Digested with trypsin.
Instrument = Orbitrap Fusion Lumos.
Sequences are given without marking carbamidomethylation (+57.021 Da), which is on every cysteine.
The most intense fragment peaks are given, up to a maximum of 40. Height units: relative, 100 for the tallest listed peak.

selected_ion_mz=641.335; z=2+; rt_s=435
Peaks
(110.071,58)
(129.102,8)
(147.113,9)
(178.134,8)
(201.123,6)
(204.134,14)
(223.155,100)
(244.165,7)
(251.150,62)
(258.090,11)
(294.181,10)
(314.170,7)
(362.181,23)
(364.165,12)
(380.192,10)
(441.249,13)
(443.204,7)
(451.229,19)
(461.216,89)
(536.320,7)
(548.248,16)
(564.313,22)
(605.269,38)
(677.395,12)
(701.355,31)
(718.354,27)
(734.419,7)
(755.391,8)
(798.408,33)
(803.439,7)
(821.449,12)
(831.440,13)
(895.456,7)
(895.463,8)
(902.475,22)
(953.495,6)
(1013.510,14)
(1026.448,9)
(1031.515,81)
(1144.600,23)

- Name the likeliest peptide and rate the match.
  HIEALLGSPCGK, probability 99%

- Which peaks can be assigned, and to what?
  147.11 y1+ | 204.13 y2+ | 364.17 y3+ | 461.22 y4+ | 548.25 y5+ | 605.27 y6+ | 718.35 y7+ | 831.44 y8+ | 902.48 y9+ | 1031.52 y10+ | 1144.60 y11+ | 251.15 b2+ | 380.19 b3+ | 451.23 b4+ | 564.31 b5+ | 677.40 b6+ | 734.42 b7+ | 821.45 b8+ | 129.10 y1-H2O+ | 443.20 y4-H2O+ | 1013.51 y10-H2O+ | 362.18 b3-H2O+ | 803.44 b8-H2O+ | 223.16 a2+ | 536.32 a5+ | 258.09 internal PC | 314.17 internal IEA | 110.07 immonium H

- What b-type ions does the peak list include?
  b2, b3, b4, b5, b6, b7 and b8.

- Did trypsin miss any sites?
  It has none.